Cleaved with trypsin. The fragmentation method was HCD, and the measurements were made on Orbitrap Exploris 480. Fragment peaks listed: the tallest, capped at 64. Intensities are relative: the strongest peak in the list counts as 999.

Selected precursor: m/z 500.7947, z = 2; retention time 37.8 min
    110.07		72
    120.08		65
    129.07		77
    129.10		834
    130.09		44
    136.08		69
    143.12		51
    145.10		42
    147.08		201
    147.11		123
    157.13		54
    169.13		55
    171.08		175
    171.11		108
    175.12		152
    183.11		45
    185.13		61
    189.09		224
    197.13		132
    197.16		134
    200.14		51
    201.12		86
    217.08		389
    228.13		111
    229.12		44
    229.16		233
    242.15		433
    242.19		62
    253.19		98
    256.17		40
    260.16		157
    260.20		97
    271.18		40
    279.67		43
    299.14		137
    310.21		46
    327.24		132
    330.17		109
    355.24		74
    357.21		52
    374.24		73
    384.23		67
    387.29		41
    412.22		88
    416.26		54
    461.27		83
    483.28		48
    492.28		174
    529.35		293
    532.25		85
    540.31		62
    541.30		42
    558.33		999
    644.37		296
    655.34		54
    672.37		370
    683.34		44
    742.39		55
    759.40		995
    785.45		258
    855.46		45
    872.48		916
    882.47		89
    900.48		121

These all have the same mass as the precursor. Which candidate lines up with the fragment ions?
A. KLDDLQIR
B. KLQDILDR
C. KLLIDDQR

Which one? A, KLDDLQIR. Matched fragment ions of the b and y series: 8 for A, 4 for B and 4 for C.

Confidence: 99%
Ion assignments:
* 175.12 = y1
* 416.26 = y3
* 529.35 = y4
* 644.37 = y5
* 759.40 = y6
* 872.48 = y7
* 242.19 = b2
* 357.21 = b3
* 271.18 = y2-NH3
* 855.46 = y7-NH3
* 492.28 = precursor-NH3++
* 355.24 = internal-LQI